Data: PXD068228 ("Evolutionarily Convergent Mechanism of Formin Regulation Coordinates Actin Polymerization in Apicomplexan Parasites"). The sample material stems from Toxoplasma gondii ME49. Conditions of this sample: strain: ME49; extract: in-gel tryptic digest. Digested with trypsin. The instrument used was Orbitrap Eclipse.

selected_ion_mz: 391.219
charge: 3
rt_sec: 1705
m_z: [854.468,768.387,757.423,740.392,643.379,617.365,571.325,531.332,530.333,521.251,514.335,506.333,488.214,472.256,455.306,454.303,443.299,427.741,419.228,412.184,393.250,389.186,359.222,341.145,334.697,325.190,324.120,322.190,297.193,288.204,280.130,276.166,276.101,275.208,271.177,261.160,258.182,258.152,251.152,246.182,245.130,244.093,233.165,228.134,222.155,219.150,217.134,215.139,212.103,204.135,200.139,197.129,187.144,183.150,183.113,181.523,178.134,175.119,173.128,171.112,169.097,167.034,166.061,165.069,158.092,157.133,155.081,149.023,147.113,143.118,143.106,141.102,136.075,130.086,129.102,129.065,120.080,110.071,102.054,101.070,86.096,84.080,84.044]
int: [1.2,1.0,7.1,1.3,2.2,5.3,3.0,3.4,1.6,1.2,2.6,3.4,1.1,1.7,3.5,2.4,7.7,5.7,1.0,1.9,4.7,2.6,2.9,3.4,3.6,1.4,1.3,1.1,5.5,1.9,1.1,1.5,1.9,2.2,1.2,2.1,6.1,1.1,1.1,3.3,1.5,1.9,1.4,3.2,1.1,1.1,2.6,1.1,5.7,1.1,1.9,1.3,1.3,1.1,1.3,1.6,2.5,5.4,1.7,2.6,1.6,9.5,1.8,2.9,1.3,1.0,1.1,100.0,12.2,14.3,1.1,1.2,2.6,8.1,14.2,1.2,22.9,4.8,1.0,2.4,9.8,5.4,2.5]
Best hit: GLFPNEAPAKK (prob. 99%)
Modified residues: none
Molecular formula: C54H86N14O15
Explained intensity: 39%
Bond coverage: 8 of 10
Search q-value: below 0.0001
Protein: Bacterial alpha-2-macroglobulin MG10 domain-containing protein (TGME49_288000, S8EWM8)
Neutral mass: 1170.635 Da
Stretches of unproven order: G1-L2, P8-A9
Labelled peaks:
147.113  y1
275.208  y2
443.299  y4
222.155  y4 2+
514.335  y5
643.379  y6
322.190  y6 2+
757.423  y7
854.468  y8
427.741  y8 2+
171.112  b2
129.102  y1-H2O
130.086  y1-NH3
258.182  y2-NH3
740.392  y7-NH3
419.228  y8-NH3 2+
143.118  a2
297.193  int. PAK
341.145  int. PNE
412.184  int. PNEA
472.256  int. LFPN
488.214  int. FPNE
84.044  immonium E-H2O
84.080  immonium K-NH3
86.096  immonium L/I
102.054  immonium E
120.080  immonium F